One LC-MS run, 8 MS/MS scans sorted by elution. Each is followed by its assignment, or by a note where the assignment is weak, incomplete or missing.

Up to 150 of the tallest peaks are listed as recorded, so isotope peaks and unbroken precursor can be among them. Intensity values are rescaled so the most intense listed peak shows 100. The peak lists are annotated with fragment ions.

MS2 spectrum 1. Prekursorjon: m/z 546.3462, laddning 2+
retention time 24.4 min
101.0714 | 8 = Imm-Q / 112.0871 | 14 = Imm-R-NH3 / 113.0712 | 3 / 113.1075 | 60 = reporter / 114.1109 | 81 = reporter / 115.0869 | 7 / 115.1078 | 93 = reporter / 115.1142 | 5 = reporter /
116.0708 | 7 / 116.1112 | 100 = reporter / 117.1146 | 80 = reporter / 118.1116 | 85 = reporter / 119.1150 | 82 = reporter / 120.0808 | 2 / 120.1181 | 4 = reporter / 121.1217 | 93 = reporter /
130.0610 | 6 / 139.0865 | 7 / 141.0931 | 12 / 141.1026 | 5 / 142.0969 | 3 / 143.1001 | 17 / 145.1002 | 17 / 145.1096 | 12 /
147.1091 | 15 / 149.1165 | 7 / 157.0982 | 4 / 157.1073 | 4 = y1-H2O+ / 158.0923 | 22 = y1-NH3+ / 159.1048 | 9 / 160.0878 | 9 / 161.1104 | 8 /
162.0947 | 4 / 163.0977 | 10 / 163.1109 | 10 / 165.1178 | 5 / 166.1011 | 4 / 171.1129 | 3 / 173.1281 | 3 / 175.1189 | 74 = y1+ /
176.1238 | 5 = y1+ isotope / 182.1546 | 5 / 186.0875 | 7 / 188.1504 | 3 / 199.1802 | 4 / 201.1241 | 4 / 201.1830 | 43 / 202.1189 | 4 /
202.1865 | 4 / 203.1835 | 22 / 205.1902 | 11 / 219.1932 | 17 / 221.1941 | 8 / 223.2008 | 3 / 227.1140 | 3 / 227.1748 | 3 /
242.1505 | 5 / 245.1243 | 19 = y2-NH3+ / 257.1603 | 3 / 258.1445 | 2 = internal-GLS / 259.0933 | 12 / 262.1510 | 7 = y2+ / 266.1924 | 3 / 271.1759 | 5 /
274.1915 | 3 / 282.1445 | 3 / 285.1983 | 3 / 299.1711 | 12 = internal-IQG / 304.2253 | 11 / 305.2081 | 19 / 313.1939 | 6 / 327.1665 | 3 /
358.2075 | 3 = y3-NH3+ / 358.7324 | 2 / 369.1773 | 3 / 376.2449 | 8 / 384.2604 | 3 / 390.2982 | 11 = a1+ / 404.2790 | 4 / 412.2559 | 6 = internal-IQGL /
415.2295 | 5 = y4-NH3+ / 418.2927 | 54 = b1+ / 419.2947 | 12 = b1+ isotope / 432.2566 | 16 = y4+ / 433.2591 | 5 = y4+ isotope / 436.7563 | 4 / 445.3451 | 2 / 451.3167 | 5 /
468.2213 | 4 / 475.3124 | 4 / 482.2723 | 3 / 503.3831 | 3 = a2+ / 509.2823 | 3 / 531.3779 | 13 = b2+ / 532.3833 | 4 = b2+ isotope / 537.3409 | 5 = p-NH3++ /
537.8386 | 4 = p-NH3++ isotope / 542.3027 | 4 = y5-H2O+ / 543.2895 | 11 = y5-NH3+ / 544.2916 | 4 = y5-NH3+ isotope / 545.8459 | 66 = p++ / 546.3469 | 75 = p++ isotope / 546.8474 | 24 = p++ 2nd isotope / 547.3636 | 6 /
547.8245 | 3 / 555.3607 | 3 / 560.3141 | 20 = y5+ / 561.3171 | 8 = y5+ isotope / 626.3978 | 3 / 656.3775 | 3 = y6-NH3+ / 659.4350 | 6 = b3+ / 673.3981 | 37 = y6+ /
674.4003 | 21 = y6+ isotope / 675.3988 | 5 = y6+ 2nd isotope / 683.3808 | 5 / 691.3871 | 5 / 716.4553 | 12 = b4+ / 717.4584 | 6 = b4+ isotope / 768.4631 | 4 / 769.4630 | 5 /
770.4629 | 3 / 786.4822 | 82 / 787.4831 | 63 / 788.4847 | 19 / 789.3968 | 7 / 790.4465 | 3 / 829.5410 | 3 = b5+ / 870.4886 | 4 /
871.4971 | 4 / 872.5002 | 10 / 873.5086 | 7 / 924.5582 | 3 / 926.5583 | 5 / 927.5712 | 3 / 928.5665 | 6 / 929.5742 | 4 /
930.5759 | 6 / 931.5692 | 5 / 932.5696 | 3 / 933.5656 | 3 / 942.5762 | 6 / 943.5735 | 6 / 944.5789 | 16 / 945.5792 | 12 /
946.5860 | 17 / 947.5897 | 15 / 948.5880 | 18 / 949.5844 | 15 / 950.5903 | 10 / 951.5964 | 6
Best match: (itraq8)-LIQGLSR with an M+1 precursor (firm)
Organism: Microcystis aeruginosa; Neutral mass: 1090.678 Da (M+1 peak)

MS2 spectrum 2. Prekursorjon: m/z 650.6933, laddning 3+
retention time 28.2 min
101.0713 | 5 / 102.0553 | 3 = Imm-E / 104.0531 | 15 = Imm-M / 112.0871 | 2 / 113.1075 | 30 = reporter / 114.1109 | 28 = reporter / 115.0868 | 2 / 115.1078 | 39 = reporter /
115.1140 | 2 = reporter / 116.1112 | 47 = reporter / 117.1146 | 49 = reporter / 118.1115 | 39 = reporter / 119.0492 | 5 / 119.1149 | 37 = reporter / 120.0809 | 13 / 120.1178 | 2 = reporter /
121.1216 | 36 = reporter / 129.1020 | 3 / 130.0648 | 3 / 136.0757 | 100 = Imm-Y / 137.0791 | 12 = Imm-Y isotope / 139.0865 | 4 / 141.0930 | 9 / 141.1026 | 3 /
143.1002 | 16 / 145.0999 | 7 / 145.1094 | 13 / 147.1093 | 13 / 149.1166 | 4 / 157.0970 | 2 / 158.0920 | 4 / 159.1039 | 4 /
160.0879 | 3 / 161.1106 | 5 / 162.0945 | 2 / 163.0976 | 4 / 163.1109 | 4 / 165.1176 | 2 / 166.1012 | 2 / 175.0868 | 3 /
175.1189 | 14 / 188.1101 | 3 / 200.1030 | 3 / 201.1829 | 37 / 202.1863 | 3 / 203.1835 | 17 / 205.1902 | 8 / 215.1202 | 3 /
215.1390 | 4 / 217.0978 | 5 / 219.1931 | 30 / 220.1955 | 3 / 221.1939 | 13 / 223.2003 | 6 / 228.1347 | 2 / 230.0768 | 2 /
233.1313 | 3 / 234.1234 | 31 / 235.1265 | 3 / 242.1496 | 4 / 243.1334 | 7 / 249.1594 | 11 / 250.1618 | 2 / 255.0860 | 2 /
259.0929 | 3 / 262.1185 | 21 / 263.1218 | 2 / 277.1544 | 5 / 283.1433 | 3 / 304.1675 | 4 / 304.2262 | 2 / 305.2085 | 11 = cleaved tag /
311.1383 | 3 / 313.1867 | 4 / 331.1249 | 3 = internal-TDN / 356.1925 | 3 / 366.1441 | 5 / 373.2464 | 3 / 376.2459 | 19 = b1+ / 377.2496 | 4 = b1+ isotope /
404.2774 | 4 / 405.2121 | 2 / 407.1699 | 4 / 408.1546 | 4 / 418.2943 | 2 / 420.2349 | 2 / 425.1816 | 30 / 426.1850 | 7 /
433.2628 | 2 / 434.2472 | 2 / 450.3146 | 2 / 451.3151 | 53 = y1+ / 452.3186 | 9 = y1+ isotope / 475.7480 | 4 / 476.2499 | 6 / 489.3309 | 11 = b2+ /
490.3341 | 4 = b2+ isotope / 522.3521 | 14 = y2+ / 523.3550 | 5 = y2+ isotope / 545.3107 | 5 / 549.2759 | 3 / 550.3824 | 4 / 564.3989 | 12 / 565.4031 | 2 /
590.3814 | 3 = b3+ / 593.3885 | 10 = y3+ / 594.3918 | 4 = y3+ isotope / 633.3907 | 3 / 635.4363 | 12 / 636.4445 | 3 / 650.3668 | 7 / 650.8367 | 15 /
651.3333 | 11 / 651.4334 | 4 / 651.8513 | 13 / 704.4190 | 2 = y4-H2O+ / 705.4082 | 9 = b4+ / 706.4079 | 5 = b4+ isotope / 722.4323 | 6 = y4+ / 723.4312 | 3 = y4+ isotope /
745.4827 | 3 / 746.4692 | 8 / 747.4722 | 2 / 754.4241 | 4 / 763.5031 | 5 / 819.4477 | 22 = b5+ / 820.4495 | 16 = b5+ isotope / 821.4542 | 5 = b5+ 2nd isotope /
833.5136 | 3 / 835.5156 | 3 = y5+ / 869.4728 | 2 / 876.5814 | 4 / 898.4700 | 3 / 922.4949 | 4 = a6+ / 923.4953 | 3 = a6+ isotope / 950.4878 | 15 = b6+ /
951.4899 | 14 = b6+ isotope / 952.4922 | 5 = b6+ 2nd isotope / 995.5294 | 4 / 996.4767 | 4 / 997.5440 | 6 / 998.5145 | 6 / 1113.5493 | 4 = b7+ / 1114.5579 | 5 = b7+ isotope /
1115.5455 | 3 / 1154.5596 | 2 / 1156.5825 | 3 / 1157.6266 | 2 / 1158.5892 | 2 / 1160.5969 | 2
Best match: (itraq8)-AITDNMYLEAAK(itraq8) with an M+2 precursor (firm)
Organism: Microcystis aeruginosa; Neutral mass: 1949.058 Da (M+2 peak)

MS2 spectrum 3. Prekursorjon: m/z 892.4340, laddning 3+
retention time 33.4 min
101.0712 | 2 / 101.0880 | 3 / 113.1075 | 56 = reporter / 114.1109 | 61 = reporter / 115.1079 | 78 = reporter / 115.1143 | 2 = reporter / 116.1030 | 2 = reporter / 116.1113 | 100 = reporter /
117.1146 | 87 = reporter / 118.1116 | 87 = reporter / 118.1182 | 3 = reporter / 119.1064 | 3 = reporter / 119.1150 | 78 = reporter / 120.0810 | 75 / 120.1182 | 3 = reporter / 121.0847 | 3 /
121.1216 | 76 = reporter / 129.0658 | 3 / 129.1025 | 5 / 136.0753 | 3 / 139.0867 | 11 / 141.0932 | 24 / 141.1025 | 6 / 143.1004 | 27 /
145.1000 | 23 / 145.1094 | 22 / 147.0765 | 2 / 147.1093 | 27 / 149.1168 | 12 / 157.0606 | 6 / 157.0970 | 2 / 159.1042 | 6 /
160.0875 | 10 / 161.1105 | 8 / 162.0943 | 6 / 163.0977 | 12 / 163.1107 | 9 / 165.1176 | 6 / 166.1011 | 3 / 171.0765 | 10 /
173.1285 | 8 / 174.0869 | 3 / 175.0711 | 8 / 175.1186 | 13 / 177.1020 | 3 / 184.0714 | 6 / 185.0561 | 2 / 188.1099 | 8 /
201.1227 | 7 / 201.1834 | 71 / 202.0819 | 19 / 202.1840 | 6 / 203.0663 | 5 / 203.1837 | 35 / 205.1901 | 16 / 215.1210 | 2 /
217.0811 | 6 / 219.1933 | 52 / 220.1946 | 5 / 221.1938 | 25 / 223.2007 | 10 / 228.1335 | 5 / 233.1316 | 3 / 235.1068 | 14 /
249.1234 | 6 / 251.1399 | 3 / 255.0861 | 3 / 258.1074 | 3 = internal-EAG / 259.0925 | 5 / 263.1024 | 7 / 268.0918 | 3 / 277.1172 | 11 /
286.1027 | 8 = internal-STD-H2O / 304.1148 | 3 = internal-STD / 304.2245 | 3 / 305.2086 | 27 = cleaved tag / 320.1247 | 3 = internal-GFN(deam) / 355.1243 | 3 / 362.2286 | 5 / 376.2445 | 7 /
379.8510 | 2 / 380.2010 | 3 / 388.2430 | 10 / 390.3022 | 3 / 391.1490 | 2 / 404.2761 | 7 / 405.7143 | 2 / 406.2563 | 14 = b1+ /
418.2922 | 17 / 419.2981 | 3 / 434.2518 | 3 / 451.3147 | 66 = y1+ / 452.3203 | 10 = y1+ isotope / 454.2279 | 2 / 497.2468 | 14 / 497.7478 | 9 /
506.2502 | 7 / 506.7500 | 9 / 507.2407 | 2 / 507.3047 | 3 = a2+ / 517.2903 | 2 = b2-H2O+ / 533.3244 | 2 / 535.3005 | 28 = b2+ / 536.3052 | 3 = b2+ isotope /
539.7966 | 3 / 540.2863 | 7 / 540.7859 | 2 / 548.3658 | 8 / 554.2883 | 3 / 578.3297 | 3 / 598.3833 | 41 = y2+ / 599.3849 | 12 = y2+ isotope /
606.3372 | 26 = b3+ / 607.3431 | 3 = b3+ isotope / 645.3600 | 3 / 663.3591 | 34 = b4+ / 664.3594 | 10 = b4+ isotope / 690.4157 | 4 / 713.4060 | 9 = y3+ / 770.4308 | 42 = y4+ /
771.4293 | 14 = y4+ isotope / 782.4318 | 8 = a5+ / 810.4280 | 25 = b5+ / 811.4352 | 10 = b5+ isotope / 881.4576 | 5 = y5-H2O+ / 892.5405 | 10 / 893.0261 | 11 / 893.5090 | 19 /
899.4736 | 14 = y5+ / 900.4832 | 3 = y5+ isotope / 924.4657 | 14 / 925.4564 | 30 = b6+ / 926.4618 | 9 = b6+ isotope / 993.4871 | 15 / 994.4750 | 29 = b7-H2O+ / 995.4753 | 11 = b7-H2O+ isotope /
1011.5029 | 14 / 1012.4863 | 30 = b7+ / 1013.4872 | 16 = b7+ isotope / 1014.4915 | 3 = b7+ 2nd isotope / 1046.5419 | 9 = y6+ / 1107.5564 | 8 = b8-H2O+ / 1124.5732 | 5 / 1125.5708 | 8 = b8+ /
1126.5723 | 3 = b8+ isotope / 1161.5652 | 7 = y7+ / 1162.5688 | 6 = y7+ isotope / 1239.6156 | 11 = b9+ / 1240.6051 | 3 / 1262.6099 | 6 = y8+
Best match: (itraq8)-TEAGFN(deam)SINSSTDFEGDFK(itraq8) (fair) or (itraq8)-TEAGFNSIN(deam)SSTDFEGDFK(itraq8) (speculative)
Positional isomers that this scan does not fully resolve.
Organism: Microcystis aeruginosa; Neutral mass: 2674.280 Da

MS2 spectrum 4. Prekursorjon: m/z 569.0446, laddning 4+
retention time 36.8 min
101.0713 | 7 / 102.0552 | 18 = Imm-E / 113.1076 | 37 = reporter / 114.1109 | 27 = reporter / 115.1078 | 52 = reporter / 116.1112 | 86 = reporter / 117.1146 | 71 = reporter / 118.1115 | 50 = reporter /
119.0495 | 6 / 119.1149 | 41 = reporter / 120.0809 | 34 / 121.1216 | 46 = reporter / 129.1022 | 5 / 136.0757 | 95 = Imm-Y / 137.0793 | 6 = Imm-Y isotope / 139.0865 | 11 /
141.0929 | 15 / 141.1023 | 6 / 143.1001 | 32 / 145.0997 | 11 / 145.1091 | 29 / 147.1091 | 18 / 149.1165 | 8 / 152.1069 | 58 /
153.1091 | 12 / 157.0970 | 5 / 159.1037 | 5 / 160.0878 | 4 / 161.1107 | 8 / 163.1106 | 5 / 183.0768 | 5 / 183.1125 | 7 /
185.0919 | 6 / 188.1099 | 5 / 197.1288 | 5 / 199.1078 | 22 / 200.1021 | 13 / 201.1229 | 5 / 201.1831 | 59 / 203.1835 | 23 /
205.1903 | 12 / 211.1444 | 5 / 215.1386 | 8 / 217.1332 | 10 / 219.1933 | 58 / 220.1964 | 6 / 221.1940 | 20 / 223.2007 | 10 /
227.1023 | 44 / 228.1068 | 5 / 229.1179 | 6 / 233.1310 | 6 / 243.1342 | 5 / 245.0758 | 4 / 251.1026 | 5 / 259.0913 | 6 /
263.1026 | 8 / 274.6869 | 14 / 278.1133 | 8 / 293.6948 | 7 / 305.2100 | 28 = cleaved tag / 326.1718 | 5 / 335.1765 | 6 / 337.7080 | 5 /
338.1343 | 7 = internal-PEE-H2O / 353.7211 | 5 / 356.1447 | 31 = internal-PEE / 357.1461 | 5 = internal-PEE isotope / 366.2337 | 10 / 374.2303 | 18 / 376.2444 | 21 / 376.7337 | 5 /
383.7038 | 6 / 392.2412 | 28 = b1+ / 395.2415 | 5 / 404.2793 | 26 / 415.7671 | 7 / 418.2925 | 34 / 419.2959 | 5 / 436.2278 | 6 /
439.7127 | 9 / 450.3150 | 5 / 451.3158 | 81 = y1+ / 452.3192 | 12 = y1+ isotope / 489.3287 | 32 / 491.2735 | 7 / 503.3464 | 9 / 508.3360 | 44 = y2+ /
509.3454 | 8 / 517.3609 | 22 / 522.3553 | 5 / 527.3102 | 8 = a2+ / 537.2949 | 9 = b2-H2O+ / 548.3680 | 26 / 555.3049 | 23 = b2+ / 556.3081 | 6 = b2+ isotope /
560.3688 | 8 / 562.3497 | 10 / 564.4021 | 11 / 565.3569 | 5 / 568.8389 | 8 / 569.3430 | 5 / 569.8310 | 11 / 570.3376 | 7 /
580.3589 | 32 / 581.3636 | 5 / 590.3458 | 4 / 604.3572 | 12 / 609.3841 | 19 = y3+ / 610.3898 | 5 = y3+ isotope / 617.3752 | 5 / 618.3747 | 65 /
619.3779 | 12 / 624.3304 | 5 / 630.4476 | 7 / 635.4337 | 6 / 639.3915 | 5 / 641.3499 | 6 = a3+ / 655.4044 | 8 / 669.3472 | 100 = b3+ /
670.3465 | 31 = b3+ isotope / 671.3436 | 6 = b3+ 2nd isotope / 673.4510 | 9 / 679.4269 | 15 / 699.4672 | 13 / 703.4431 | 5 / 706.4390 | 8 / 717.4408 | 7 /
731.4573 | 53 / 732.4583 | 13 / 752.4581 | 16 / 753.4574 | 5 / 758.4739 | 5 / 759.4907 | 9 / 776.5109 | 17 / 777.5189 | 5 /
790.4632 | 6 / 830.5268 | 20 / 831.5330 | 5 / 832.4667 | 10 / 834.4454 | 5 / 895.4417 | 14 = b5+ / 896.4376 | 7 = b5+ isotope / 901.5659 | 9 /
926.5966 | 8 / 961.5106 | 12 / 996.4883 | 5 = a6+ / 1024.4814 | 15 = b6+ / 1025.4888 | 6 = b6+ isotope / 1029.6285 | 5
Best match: (itraq8)-SYNPEELFDYTTGK(itraq8) with an M+1 precursor (firm)
Organism: Microcystis aeruginosa; Neutral mass: 2272.149 Da (M+1 peak)

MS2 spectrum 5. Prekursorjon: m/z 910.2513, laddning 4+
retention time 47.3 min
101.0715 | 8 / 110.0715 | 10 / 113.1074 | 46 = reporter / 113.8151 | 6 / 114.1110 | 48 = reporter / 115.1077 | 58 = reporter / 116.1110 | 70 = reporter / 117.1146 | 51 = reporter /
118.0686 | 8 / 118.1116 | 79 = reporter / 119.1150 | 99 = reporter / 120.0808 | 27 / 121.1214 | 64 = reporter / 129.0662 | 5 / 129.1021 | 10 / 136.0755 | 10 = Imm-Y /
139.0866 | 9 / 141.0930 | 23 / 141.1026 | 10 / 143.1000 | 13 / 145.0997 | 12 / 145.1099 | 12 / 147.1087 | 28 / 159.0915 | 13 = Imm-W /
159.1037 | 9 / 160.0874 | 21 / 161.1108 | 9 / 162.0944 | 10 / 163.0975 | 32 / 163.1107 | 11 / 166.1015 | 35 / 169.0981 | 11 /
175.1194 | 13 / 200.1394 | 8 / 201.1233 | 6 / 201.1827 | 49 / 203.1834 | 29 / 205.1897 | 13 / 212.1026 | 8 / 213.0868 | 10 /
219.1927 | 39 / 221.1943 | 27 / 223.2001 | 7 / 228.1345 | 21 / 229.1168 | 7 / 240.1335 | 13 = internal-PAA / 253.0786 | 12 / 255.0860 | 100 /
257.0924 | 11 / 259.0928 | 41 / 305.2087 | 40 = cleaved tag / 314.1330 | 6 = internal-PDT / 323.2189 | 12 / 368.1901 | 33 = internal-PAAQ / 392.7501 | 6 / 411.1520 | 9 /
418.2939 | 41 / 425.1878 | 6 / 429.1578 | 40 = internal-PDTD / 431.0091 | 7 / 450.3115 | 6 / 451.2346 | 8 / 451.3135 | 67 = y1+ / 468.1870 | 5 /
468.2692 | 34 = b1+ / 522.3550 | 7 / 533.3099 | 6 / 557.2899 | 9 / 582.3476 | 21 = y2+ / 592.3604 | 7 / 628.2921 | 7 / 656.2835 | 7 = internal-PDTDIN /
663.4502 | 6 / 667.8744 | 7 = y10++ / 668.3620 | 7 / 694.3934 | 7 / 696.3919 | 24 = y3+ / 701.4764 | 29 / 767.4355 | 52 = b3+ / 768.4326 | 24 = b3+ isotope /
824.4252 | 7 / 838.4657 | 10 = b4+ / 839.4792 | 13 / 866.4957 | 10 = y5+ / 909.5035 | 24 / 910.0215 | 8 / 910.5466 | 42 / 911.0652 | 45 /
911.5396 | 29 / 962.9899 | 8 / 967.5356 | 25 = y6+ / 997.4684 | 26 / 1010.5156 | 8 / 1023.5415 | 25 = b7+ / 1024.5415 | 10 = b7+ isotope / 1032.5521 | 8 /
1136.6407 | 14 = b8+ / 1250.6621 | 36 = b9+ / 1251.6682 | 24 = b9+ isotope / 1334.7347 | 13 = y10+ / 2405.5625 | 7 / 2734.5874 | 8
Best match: (itraq8)-YWLAAGGINPDTDINLIAVPAAQTVANMK(itraq8) with an M+2 precursor (fair) or (itraq8)-YWLAAGGINPDTDIN(deam)LIAVPAAQTVANMK(itraq8) with an M+1 precursor (speculative)
Either deamidation, or the instrument picked a heavier isotope.
Organism: Microcystis aeruginosa; Neutral mass: 3636.976 Da (M+2 peak)

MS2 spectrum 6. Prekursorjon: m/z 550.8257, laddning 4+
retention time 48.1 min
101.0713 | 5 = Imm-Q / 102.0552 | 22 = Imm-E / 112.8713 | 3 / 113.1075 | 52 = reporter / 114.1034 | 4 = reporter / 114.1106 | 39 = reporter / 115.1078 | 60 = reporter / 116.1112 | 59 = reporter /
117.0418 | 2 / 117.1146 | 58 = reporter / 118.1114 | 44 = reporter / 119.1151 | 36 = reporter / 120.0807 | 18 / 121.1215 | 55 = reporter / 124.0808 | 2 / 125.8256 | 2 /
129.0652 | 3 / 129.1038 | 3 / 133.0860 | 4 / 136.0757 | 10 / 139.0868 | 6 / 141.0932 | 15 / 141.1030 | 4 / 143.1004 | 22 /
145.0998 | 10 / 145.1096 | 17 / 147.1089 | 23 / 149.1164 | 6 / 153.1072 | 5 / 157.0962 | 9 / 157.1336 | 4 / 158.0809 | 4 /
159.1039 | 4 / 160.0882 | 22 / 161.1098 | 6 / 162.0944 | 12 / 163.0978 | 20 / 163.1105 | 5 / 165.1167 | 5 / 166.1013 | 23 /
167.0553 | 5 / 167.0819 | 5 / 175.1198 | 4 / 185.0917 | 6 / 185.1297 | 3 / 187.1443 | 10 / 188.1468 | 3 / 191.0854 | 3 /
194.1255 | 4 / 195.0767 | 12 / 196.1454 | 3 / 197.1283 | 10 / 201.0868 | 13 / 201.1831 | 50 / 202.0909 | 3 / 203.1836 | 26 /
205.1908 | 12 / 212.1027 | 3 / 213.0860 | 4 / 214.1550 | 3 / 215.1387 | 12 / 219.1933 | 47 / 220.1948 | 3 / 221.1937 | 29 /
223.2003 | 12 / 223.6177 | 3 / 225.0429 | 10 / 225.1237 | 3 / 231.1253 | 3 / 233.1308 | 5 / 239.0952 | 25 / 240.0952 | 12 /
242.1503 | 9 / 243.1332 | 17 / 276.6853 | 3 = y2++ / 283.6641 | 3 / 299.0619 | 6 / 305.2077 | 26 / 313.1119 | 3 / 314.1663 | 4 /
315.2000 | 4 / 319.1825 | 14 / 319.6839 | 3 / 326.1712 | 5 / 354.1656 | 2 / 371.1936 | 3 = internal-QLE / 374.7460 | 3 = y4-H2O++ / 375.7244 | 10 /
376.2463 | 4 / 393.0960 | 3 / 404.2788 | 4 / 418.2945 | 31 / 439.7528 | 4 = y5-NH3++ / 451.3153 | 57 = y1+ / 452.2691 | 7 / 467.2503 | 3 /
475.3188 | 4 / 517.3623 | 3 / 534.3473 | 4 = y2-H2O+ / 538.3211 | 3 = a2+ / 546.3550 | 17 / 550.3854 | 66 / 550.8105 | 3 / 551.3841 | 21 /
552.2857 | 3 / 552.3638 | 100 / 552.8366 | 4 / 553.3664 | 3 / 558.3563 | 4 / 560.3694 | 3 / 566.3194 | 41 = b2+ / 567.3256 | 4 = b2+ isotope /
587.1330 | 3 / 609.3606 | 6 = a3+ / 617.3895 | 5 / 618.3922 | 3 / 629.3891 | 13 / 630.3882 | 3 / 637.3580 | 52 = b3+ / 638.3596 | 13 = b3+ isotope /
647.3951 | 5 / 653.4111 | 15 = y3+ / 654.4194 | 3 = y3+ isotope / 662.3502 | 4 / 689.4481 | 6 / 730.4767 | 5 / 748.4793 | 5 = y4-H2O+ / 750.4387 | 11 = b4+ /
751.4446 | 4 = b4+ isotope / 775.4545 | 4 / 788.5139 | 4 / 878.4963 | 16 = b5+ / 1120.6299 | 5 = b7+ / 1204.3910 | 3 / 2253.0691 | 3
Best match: (itraq8)-FNAIQLELAEITTK(itraq8) with an M+1 precursor (firm)
Organism: Microcystis aeruginosa; Neutral mass: 2199.274 Da (M+1 peak)

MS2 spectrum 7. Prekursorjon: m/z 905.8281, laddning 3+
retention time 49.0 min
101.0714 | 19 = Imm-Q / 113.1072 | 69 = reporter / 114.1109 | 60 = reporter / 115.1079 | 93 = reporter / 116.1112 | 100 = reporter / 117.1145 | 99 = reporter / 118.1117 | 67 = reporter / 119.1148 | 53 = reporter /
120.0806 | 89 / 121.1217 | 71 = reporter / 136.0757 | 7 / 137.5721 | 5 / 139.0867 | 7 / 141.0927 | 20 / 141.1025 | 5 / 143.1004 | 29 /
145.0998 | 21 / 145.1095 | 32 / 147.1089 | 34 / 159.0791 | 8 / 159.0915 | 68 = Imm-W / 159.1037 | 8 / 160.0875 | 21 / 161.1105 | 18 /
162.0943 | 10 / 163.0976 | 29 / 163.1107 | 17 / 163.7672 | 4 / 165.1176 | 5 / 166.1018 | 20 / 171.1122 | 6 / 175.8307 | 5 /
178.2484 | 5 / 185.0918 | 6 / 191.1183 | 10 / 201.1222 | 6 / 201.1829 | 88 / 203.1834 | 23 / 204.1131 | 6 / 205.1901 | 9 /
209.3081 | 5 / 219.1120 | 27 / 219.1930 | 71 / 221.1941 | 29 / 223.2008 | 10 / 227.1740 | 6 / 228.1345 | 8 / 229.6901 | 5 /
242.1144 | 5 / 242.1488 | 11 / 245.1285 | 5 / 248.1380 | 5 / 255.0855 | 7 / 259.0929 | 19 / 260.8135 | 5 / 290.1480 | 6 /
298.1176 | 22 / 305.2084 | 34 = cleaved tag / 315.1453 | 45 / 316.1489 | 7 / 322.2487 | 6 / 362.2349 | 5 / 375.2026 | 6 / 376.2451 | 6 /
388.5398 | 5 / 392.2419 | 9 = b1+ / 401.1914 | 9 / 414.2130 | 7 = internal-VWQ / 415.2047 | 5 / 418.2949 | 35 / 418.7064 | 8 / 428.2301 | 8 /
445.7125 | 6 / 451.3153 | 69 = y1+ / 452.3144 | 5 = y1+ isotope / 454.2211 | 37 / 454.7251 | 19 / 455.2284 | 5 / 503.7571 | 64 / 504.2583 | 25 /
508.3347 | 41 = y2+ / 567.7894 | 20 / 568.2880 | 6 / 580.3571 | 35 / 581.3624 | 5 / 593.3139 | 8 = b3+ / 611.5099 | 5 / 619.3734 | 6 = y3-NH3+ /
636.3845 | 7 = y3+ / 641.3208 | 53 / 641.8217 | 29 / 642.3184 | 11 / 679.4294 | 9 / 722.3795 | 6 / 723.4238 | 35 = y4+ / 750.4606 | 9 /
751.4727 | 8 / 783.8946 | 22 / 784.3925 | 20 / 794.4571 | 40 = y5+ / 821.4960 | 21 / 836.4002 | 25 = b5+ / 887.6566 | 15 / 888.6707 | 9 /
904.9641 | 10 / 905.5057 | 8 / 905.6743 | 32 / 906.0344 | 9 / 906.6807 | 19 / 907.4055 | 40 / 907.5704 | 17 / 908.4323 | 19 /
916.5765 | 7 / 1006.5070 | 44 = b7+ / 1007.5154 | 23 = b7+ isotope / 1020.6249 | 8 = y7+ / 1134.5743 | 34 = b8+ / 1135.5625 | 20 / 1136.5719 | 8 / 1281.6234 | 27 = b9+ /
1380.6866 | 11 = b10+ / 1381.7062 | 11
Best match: (itraq8)-SSNQDAVQFVWQILASQGK(itraq8) with an M+1 precursor (firm)
Organism: Microcystis aeruginosa; Neutral mass: 2714.462 Da (M+1 peak)

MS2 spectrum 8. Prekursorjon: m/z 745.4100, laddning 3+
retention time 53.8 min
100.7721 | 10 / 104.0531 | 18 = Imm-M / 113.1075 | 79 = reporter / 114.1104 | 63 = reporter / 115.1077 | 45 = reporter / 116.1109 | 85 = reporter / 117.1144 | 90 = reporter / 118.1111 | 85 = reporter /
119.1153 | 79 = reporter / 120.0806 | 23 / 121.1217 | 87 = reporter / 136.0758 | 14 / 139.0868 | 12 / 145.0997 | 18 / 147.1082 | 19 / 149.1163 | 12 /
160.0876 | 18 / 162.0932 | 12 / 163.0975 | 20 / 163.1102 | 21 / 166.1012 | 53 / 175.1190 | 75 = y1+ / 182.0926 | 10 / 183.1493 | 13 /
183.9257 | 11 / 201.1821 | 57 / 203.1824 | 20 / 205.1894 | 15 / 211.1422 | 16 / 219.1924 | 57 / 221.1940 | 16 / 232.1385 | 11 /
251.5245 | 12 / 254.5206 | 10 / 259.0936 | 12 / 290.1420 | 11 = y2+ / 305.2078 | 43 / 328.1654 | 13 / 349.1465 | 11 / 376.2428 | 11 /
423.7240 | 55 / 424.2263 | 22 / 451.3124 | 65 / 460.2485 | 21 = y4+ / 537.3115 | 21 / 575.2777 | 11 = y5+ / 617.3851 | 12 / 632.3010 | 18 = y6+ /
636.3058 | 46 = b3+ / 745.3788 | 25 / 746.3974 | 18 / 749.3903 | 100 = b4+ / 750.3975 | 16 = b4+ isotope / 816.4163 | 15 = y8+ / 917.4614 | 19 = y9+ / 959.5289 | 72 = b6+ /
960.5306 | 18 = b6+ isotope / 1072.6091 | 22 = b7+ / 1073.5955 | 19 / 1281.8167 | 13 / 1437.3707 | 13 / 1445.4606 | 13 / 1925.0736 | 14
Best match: (itraq8)-ESDIPIIMLTALGDVADR with an M+1 precursor (firm)
Organism: Microcystis aeruginosa; Neutral mass: 2233.208 Da (M+1 peak)

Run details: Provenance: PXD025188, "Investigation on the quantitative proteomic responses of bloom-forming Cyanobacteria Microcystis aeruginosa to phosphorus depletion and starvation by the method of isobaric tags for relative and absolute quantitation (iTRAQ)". The sample material stems from Microcystis aeruginosa. Experimental condition: strain: FACHB-905; material: cells; medium: BG-11 with varied phosphorus; time: 7 days; mixed conditions: phosphorus 5.4 mg/L (2 replicates), 0.054 mg/L (3 replicates), 0 mg/L (3 replicates); fraction: SCX fraction 5. Protease: trypsin. Instrument: Q Exactive HF (fragmentation by HCD).